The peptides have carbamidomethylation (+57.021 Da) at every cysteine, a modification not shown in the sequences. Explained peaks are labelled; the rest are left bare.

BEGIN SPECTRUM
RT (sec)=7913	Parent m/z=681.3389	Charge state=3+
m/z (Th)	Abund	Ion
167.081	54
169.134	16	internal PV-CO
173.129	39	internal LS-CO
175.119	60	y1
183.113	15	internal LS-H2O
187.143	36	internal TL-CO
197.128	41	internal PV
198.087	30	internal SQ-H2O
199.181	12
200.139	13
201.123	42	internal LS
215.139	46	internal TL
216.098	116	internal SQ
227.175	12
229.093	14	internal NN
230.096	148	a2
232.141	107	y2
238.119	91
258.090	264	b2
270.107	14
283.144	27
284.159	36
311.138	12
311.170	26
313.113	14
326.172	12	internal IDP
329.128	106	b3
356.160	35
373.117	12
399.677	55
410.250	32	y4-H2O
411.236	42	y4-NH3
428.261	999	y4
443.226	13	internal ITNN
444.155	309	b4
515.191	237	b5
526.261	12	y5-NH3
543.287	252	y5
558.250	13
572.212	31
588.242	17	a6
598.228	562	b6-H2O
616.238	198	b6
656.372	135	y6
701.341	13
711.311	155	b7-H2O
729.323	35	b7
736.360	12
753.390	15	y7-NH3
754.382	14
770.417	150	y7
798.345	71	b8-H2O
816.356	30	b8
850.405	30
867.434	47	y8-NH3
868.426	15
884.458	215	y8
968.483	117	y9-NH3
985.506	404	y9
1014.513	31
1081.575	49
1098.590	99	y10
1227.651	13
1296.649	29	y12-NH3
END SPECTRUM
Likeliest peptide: (+26)-ACADATLSQITNNIDPVGR
ID confidence: 90%
Precursor mass error: +2.5 ppm
Share of listed intensity explained: 89%
Neutral mass: 2040.995 Da

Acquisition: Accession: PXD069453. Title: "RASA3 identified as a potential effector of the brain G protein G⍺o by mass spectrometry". Sample origin: Mus musculus. Sample details: material: whole brain lysate immunoprecipitate; treatment: anti-Gαo IP, GDP; dose: 100 µM nucleotide; extract: gel plug in-gel tryptic digest. Proteolysis was carried out with trypsin. Instrument: Q Exactive Plus (fragmentation by HCD).